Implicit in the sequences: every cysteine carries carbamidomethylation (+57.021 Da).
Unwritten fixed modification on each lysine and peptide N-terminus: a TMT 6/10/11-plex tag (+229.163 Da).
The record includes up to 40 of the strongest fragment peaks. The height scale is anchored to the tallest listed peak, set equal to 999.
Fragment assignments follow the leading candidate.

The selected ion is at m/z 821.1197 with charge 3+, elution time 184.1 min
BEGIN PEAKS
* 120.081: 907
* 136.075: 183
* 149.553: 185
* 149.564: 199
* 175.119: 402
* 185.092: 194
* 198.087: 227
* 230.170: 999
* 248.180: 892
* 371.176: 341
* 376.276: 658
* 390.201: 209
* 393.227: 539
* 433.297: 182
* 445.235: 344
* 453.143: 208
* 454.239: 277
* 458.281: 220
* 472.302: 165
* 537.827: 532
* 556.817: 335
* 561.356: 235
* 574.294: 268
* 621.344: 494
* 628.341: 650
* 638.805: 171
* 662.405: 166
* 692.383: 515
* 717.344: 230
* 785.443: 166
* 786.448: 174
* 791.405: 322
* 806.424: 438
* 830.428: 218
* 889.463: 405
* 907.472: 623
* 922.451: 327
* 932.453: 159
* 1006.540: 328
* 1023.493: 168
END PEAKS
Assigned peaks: whole tag = 230.170, imm. F = 120.081, b5 2+ = 393.227, y1 = 175.119, b8 2+ = 556.817, y5 = 574.294, y7 = 786.448, b5 = 785.443
Matches:
- RGQVDLVDTMAFLVIPNSTR - 90%
Mods: only the fixed ones
Precursor error: +0.4 ppm
Bonds covered: 5 of 19
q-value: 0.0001
Neutral mass: 2460.337 Da
Order not shown by the fragments: R1-D5, L6-D8, T9-L13, V14-I15, P16-T19

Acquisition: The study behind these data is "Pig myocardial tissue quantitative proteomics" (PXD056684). The sample under study is from Sus scrofa domesticus. Recorded for this sample: strain: Large White; material: myocardial tissue. The proteins had been digested by trypsin. The measurements used Orbitrap Fusion as the mass spectrometer and HCD for fragmentation.